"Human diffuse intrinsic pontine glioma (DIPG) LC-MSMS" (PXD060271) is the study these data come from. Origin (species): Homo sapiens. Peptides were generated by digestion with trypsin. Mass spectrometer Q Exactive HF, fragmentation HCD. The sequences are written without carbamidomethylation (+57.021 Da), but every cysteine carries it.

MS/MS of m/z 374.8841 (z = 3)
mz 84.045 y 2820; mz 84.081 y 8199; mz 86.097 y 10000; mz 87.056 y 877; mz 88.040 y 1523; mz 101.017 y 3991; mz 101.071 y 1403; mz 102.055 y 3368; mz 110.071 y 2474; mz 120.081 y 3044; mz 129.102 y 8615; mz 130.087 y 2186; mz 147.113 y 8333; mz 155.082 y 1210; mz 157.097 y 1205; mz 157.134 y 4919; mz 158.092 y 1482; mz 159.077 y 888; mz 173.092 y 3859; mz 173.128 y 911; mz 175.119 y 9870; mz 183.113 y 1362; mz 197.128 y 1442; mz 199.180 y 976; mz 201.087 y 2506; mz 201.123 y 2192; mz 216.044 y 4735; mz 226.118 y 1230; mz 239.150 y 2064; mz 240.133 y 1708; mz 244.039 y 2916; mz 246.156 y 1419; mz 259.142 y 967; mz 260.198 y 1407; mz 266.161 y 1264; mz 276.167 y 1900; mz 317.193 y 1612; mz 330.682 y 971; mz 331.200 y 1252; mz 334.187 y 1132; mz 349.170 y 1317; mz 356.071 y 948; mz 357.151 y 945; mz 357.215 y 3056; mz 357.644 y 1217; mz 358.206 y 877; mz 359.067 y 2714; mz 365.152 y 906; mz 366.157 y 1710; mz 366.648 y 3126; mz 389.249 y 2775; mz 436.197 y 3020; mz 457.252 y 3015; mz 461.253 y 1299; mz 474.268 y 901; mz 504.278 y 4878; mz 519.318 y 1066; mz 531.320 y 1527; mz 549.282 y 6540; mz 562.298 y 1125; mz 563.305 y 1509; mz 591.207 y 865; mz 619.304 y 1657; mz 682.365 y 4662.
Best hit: AIQKPQPAGGR (0.90)
PTMs: none
Formula: C48H83N17O14
Calculated monoisotopic mass: 1121.6305 Da
Intensity explained: 29%
Bonds covered: 3 of 10
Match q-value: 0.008
Measured neutral mass: 1121.630 Da
Peaks accounted for:
84.045,Imm-Q-NH3
84.081,Imm-K-NH3
86.097,Imm-L/I
101.071,Imm-Q
157.134,a2
158.092,y1-NH3
175.119,y1
226.118,int PAG
457.252,y5
461.253,y9-NH3++
682.365,y7